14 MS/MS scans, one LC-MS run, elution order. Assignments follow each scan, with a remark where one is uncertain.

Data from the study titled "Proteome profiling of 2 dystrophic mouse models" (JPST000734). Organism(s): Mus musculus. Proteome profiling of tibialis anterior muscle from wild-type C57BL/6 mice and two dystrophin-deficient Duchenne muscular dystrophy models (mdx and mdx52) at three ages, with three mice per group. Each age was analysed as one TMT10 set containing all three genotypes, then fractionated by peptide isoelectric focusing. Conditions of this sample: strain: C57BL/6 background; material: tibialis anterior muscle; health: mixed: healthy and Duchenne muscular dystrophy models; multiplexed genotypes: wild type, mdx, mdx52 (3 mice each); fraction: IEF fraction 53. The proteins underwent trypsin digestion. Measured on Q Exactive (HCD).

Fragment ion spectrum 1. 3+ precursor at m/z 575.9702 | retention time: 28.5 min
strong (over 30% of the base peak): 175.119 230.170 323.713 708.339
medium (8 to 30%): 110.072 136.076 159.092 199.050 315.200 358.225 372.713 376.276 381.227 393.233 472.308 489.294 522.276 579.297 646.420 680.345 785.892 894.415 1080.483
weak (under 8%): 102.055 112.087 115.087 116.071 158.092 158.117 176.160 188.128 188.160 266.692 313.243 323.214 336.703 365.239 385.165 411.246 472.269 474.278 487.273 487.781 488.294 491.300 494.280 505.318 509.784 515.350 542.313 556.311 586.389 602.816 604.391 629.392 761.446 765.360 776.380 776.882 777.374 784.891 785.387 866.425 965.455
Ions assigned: 175.12 -> y1, 266.69 -> y2^2, 646.42 -> y3, 323.71 -> y3^2, 761.45 -> y4, 381.23 -> y4^2, 509.78 -> y6^2, 602.82 -> y8^2, 393.23 -> b1, 522.28 -> b2, 579.30 -> b3, 708.34 -> b4, 894.42 -> b5, 965.46 -> b6, 1080.48 -> b7, 158.09 -> y1-17, 515.35 -> y2-17, 629.39 -> y3-17, 315.20 -> y3-17^2, 372.71 -> y4-17^2, 365.24 -> a1, 494.28 -> a2, 680.35 -> a4, 866.43 -> a5, 472.31 -> int(NK[TMT6plex]), 102.06 -> imm E, 112.09 -> imm R-17, 136.08 -> imm Y, 159.09 -> imm W, 230.17 -> tag ion
Shortlist: {"[TMT6plex]-YEGEWAN[Deamidated]NK[TMT6plex]R": 0.99}
Bonds covered: 9 of 9
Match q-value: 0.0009
Organism: Mus musculus
Neutral mass: 1724.889 Da

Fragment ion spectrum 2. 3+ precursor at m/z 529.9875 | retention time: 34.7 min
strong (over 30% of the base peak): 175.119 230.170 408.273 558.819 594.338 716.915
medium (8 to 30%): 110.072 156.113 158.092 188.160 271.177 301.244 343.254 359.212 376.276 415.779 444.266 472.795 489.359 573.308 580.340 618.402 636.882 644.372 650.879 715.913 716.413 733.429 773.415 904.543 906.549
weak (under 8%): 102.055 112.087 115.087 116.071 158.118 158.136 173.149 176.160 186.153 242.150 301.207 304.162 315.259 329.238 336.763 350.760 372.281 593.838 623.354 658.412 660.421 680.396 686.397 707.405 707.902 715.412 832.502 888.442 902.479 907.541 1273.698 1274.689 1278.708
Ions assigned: 175.12 -> y1, 644.37 -> y6, 773.42 -> y7, 888.44 -> y8, 623.35 -> y9^2, 343.25 -> b1, 350.76 -> b2^2, 408.27 -> b3^2, 472.80 -> b4^2, 558.82 -> b6^2, 594.34 -> b7^2, 650.88 -> b8^2, 158.09 -> y1-17, 271.18 -> y2-17, 315.26 -> a1, 242.15 -> int(GAL), 102.06 -> imm E, 112.09 -> imm R-17, 230.17 -> tag ion
Shortlist: {"[TMT6plex]-LK[TMT6plex]DEN[Deamidated]GALIR": 0.90}
Bonds covered: 8 of 9
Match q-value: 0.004
Neutral mass: 1586.941 Da

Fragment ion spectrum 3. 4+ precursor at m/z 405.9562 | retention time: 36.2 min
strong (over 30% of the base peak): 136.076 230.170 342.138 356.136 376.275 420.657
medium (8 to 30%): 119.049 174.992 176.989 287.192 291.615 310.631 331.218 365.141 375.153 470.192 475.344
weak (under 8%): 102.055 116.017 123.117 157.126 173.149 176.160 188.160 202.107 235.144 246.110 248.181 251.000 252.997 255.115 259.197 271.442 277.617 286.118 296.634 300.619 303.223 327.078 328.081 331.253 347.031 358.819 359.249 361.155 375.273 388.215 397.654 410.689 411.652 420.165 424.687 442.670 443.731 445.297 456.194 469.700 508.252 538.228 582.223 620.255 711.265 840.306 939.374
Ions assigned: 376.28 -> y1, 475.34 -> y2, 331.22 -> b1, 359.25 -> y1-17, 443.73 -> y5-18^2, 508.25 -> y6-18^2, 303.22 -> a1, 102.06 -> imm E, 136.08 -> imm Y, 230.17 -> tag ion
Shortlist: {"[TMT6plex]-TPC[Carbamidomethyl]EEVYVK[TMT6plex], carrying a calcium ion in place of two protons (+37.947 Da) at an undetermined site": 0.30}
Neutral mass: 1619.796 Da

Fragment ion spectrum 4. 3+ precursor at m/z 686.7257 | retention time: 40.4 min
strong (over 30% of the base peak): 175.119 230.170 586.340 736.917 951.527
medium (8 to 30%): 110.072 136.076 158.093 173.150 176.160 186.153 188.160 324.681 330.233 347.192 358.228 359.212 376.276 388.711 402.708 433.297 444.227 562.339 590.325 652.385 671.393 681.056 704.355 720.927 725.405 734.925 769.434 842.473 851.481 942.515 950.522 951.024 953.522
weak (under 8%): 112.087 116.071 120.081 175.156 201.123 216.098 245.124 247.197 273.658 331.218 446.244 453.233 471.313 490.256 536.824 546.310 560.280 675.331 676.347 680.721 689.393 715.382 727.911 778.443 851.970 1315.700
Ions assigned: 175.12 -> y1, 590.33 -> y5, 689.39 -> y6, 736.92 -> y11^2, 358.23 -> b1, 471.31 -> b2, 586.34 -> b3, 715.38 -> b4, 536.82 -> b5^2, 734.93 -> b9^2, 778.44 -> b10^2, 842.47 -> b11^2, 158.09 -> y1-17, 245.12 -> y2-17, 727.91 -> y11-18^2, 769.43 -> b10-18^2, 330.23 -> a1, 680.72 -> parent-18^3, 681.06 -> parent-17^3, 112.09 -> imm R-17, 230.17 -> tag ion
Shortlist: {"[TMT6plex]-QLDEK[TMT6plex]D[Dehydrated]SLVSQLSR": 0.70, "[TMT6plex]-QLDEK[TMT6plex]DS[Dehydrated]LVSQLSR": 0.20}
Organism: Mus musculus
Neutral mass: 2057.155 Da

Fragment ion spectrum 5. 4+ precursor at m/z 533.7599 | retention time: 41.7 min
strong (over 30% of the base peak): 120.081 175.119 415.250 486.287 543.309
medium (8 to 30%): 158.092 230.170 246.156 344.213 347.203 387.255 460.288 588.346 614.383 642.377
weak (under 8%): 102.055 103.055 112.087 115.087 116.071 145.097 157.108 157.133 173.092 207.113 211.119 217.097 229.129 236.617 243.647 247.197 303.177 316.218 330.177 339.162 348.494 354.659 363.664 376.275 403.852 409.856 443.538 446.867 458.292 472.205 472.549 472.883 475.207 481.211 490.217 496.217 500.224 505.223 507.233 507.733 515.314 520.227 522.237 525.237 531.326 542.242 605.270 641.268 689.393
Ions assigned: 175.12 -> y1, 246.16 -> y2, 347.20 -> y3, 460.29 -> y4, 531.33 -> y5, 588.35 -> y6, 689.39 -> y7, 344.21 -> b1, 415.25 -> b2, 486.29 -> b3, 543.31 -> b4, 642.38 -> b5, 157.11 -> y1-18, 158.09 -> y1-17, 229.13 -> y2-17, 330.18 -> y3-17, 316.22 -> a1, 387.26 -> a2, 458.29 -> a3, 515.31 -> a4, 614.38 -> a5, 145.10 -> int(TA-28), 173.09 -> int(TA), 102.06 -> imm E, 112.09 -> imm R-17, 120.08 -> imm F, 230.17 -> tag ion
Shortlist: {"[TMT6plex]-NAAGVFSEPSESTGAITAR plus a calcium ion in place of two protons (+37.947 Da), site not determined": 0.90}
Organism: Mus musculus
Neutral mass: 2131.010 Da

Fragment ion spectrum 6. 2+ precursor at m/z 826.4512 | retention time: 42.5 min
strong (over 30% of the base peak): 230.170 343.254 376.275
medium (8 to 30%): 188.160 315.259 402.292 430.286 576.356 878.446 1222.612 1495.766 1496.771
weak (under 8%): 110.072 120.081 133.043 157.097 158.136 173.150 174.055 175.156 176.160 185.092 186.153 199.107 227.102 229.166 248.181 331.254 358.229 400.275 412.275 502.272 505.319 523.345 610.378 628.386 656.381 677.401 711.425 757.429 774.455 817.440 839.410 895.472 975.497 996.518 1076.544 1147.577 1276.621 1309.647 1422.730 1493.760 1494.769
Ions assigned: 376.28 -> y1, 505.32 -> y2, 576.36 -> y3, 677.40 -> y4, 895.47 -> y5, 996.52 -> y6, 1222.61 -> y8, 1309.65 -> y9, 343.25 -> b1, 430.29 -> b2, 656.38 -> b4, 757.43 -> b5, 975.50 -> b6, 1076.54 -> b7, 1147.58 -> b8, 1276.62 -> b9, 878.45 -> y5-17, 412.28 -> b2-18, 315.26 -> a1, 402.29 -> a2, 628.39 -> a4, 817.44 -> parent-18^2, 157.10 -> int(SP-28), 185.09 -> int(SP), 199.11 -> int(PE-28), 227.10 -> int(PE), 230.17 -> tag ion
Shortlist: {"[TMT6plex]-LSPETW[Dioxidation]TAEK[TMT6plex]": 0.90}
Bonds covered: 8 of 9
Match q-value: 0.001
Organism: Mus musculus
Neutral mass: 1650.888 Da

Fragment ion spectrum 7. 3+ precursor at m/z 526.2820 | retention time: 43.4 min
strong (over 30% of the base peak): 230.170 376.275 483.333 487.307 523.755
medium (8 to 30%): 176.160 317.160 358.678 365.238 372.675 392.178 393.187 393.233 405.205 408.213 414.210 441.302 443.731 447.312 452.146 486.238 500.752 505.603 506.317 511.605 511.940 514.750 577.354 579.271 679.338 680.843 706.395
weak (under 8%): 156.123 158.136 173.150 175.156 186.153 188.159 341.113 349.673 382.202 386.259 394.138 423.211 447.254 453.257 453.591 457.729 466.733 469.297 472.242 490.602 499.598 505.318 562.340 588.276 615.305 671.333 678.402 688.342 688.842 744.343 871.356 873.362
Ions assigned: 376.28 -> y1, 505.32 -> y2, 562.34 -> y3, 393.23 -> b1, 506.32 -> b2, 577.35 -> b3, 744.34 -> b4, 487.31 -> y2-18, 365.24 -> a1, 230.17 -> tag ion
Shortlist: {"[TMT6plex]-YLAEVATGEK[TMT6plex] plus a calcium ion in place of two protons (+37.947 Da), site not determined": 0.90}
Organism: Mus musculus
Neutral mass: 1575.824 Da

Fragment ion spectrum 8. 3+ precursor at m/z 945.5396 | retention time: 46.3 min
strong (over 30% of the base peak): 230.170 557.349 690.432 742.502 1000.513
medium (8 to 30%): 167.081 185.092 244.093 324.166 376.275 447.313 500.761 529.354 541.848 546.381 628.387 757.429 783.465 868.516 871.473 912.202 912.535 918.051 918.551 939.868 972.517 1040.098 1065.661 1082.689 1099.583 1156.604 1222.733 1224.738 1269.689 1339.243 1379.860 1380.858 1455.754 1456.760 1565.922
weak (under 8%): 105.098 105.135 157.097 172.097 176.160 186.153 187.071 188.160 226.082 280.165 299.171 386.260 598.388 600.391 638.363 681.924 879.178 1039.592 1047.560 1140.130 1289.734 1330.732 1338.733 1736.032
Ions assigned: 376.28 -> y1, 447.31 -> y2, 546.38 -> y3, 742.50 -> y5, 1082.69 -> y8, 541.85 -> y8^2, 598.39 -> y9^2, 1379.86 -> y11, 690.43 -> y11^2, 1565.92 -> y13, 783.47 -> y13^2, 1736.03 -> y15, 868.52 -> y15^2, 918.05 -> y16^2, 1039.59 -> y18^2, 557.35 -> b2, 628.39 -> b3, 757.43 -> b4, 871.47 -> b5, 1000.51 -> b6, 500.76 -> b6^2, 1099.58 -> b7, 1156.60 -> b8, 1269.69 -> b9, 1455.75 -> b11, 1065.66 -> y8-17, 681.92 -> y11-17^2, 529.35 -> a2, 600.39 -> a3, 972.52 -> a6, 939.87 -> parent-17^3, 157.10 -> int(VG), 167.08 -> int(PS-18), 185.09 -> int(PS), 187.07 -> int(GE), 226.08 -> int(EN-18), 244.09 -> int(EN), 638.36 -> int(PSLPSR), 230.17 -> tag ion, 918.55 -> y16^2 iso1, 1040.10 -> y18^2 iso1, 1380.86 -> y11 iso1, 1456.76 -> b11 iso1
Shortlist: {"[TMT6plex]-VK[Succinyl]AENEVGIGEPSLPSRPVVAK[TMT6plex]": 0.90}
Bonds covered: 15 of 21
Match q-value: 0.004
Organism: Mus musculus
Neutral mass: 2833.597 Da

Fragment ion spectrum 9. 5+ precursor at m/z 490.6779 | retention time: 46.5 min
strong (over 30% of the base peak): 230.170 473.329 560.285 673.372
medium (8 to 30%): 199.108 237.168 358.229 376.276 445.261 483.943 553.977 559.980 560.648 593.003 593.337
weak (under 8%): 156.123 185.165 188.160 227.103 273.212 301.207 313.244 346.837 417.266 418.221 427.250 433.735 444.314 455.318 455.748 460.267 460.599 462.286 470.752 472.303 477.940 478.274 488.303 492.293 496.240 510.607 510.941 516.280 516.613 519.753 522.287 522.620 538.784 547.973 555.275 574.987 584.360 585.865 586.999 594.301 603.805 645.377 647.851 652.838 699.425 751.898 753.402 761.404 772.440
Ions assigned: nothing assigned
Shortlist: not identified
Neutral mass: 2448.353 Da

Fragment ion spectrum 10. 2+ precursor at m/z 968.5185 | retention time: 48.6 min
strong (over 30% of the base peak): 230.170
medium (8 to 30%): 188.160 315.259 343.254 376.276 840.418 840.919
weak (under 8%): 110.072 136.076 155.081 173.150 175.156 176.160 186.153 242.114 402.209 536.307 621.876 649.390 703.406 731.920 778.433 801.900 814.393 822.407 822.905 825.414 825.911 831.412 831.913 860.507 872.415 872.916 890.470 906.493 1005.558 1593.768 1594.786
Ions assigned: 376.28 -> y1, 536.31 -> y2, 649.39 -> y3, 778.43 -> y4, 906.49 -> y5, 1005.56 -> y6, 1593.77 -> y12, 343.25 -> b1, 315.26 -> a1, 242.11 -> int(PGS), 230.17 -> tag ion
Shortlist: {"[TMT6plex]-IPGSMSEVQELC[Carbamidomethyl]K[TMT6plex]": 0.99}
Bonds covered: 7 of 12
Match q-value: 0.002
Organism: Mus musculus
Neutral mass: 1935.022 Da

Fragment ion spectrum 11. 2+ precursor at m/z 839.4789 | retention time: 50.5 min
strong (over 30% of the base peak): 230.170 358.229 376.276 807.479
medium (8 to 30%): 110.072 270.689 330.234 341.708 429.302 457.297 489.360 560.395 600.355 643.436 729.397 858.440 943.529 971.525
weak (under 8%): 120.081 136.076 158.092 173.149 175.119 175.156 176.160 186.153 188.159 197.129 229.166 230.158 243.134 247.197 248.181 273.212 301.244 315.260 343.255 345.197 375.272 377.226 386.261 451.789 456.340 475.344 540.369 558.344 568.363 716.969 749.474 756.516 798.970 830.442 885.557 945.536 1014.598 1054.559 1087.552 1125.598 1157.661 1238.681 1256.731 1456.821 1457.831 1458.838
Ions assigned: 376.28 -> y1, 489.36 -> y2, 560.40 -> y3, 358.23 -> b1, 457.30 -> b2, 600.36 -> b3, 729.40 -> b4, 858.44 -> b5, 971.53 -> b6, 643.44 -> y4-64, 756.52 -> y5-64, 885.56 -> y6-64, 1014.60 -> y7-64, 1157.66 -> y8-64, 1256.73 -> y9-64, 1054.56 -> b7-64, 1125.60 -> b8-64, 1238.68 -> b9-64, 330.23 -> a1, 429.30 -> a2, 830.44 -> a5, 943.53 -> a6, 807.48 -> parent-64^2, 230.17 -> tag ion
Shortlist: {"[TMT6plex]-QVE[Methyl]EEIM[Oxidation]ALK[TMT6plex]": 0.90}
Bonds covered: 9 of 9
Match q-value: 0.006
Organism: Mus musculus
Neutral mass: 1676.943 Da

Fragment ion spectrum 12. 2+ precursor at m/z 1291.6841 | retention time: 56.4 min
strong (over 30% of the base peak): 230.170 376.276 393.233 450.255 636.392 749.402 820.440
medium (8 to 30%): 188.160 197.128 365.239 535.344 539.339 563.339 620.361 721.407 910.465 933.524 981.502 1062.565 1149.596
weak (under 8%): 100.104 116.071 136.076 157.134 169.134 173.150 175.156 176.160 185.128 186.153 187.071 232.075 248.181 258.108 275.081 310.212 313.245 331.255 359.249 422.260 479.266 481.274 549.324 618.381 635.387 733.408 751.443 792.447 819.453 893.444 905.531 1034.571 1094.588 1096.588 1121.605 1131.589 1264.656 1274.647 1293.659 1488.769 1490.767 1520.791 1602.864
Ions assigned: 376.28 -> y1, 539.34 -> y2, 636.39 -> y3, 910.47 -> y5, 981.50 -> y6, 1094.59 -> y7, 1520.79 -> y11, 393.23 -> b1, 450.26 -> b2, 563.34 -> b3, 620.36 -> b4, 749.40 -> b5, 820.44 -> b6, 933.52 -> b7, 1062.57 -> b8, 1149.60 -> b9, 1488.77 -> b12, 359.25 -> y1-17, 618.38 -> y3-18, 733.41 -> y4-17, 893.44 -> y5-17, 1131.59 -> b9-18, 1274.65 -> b10-18, 365.24 -> a1, 422.26 -> a2, 535.34 -> a3, 721.41 -> a5, 792.45 -> a6, 905.53 -> a7, 1034.57 -> a8, 1121.61 -> a9, 157.13 -> int(AL-28), 169.13 -> int(PV-28), 185.13 -> int(AL), 187.07 -> int(GE), 197.13 -> int(PV), 232.08 -> int(AC[Carbamidomethyl]), 258.11 -> int(GEA), 275.08 -> int(C[Carbamidomethyl]N), 310.21 -> int(PVI), 136.08 -> imm Y, 230.17 -> tag ion
Shortlist: {"[TMT6plex]-YGIGEALESE[Methyl]PVIAC[Carbamidomethyl]NPYK[TMT6plex]": 0.90}
Bonds covered: 15 of 18
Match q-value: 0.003
Organism: Mus musculus
Neutral mass: 2581.354 Da

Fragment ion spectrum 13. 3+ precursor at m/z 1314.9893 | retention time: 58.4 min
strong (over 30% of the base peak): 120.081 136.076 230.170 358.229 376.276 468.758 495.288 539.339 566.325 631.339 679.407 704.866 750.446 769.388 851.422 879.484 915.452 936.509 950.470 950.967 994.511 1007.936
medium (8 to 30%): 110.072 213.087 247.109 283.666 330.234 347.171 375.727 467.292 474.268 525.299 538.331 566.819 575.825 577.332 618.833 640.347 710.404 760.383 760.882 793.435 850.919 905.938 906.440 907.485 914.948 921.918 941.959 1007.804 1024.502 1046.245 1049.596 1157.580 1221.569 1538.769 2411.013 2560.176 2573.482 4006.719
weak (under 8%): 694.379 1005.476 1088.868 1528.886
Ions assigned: 376.28 -> y1, 539.34 -> y2, 710.40 -> y4, 1221.57 -> y8, 358.23 -> b1, 495.29 -> b2, 566.33 -> b3, 283.67 -> b3^2, 679.41 -> b4, 750.45 -> b5, 375.73 -> b5^2, 879.48 -> b6, 936.51 -> b7, 468.76 -> b7^2, 1049.60 -> b8, 525.30 -> b8^2, 575.83 -> b9^2, 640.35 -> b10^2, 704.87 -> b11^2, 769.39 -> b12^2, 850.92 -> b13^2, 914.95 -> b14^2, 950.47 -> b15^2, 907.49 -> y6-64, 994.51 -> y7-64, 1157.58 -> y8-64, 566.82 -> b9-18^2, 631.34 -> b10-18^2, 760.88 -> b12-17^2, 905.94 -> b14-18^2, 906.44 -> b14-17^2, 941.96 -> b15-17^2, 330.23 -> a1, 467.29 -> a2, 538.33 -> a3, 347.17 -> int(QAF), 110.07 -> imm H, 120.08 -> imm F, 136.08 -> imm Y, 230.17 -> tag ion, 851.42 -> b13^2 iso1, 915.45 -> b14^2 iso1, 950.97 -> b15^2 iso1
Shortlist: {"[TMT6plex]-QHALAEGLTEEEYQAFLVYAAGVYSNM[Oxidation]GNYK[TMT6plex] at M+2": 0.99}
Bonds covered: 19 of 30
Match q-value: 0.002
Neutral mass: 3941.946 Da (M+2 peak)

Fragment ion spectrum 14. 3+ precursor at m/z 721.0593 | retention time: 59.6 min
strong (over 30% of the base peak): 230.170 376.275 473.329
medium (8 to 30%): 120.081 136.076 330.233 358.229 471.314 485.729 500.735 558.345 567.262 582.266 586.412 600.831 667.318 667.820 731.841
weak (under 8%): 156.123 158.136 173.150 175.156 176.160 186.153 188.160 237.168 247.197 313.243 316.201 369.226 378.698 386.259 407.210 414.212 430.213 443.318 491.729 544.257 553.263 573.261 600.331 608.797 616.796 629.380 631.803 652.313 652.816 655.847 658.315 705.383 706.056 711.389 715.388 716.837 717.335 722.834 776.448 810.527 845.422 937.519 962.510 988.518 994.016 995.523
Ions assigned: 376.28 -> y1, 473.33 -> y2, 237.17 -> y2^2, 586.41 -> y3, 937.52 -> y6, 600.33 -> y8^2, 358.23 -> b1, 471.31 -> b2, 558.35 -> b3, 629.38 -> b4, 776.45 -> b5, 962.51 -> b7, 655.85 -> y9-18^2, 330.23 -> a1, 443.32 -> a2, 715.39 -> parent-17^3, 120.08 -> imm F, 136.08 -> imm Y, 230.17 -> tag ion, 600.83 -> y8^2 iso1
Shortlist: {"[TMT6plex]-QLSAFGEYVAEILPK[TMT6plex] plus a calcium ion in place of two protons (+37.947 Da), site not determined": 0.90}
Organism: Mus musculus
Neutral mass: 2160.156 Da